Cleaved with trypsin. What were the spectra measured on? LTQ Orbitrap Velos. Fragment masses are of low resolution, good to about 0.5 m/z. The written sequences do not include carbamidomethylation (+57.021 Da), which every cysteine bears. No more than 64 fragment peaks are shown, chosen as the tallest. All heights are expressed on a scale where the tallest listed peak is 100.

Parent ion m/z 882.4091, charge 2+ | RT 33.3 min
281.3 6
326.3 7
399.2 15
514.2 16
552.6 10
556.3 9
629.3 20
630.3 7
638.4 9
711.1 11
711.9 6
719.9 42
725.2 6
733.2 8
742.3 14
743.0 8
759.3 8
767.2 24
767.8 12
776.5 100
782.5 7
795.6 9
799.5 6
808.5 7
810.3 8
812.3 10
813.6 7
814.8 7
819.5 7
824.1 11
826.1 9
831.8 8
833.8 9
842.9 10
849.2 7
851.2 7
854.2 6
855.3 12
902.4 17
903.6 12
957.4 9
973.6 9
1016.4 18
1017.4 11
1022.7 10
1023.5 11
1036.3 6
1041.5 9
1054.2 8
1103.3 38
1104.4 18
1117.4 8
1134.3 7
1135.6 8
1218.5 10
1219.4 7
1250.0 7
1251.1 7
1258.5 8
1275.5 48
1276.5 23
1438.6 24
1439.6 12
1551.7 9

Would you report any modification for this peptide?
Modifications to report: none.

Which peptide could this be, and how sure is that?
IVLYGDSNCLDDSHR
Posterior probability: 99%

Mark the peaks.
399.2  y3
514.2  y4
629.3  y5
742.3  y6
902.4  y7
1016.4  y8
1103.3  y9
1218.5  y10
1275.5  y11
638.4  y11^2
1438.6  y12
719.9  y12^2
1551.7  y13
776.5  y13^2
826.1  y14^2
326.3  b3
1135.6  b10
725.2  y6-NH3
1258.5  y11-NH3
630.3  y5 M+1
903.6  y7 M+1
1017.4  y8 M+1
1104.4  y9 M+1
1219.4  y10 M+1
1276.5  y11 M+1
1439.6  y12 M+1

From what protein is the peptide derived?
Membrane-bound transcription factor site-1 protease (MBTPS1, Q14703), residues 841 to 855.

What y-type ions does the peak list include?
y3, y4, y5, y6, y7, y8, y9, y10, y11, y12, y13 and y14.